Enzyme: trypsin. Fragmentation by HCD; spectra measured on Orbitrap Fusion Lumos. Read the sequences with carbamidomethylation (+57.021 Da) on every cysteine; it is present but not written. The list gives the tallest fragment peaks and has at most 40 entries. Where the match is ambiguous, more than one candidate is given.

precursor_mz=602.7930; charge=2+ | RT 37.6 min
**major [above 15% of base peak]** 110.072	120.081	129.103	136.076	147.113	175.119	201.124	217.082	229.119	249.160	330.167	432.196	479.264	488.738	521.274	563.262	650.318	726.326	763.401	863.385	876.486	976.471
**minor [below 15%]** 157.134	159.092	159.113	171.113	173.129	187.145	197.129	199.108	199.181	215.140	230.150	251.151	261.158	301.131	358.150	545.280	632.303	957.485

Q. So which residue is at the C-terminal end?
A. R = arginine.

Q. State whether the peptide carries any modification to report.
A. None to report.

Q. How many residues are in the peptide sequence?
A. It has 9 residues.

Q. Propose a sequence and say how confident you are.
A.
  DLLHYCLDR 99%

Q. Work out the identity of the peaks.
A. imm(H) = 110.072 | imm(Y) = 136.076 | y1 = 175.119 | a2 = 201.124 | b2 = 229.119 | internal-LH = 251.151 | internal-HY = 301.131 | y6^2+ = 432.196 | b4 = 479.264 | y7^2+ = 488.738 | y8^2+ = 545.280 | y4 = 563.262 | y5 = 726.326 | y6 = 863.385 | y7 = 976.471

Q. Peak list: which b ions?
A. b2 and b4.

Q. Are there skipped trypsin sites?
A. It has none.

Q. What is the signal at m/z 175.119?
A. It is y1 at m/z 175.119: the last residue (R), charge 1+.

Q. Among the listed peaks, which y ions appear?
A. y1, y4, y5, y6, y7 and y8.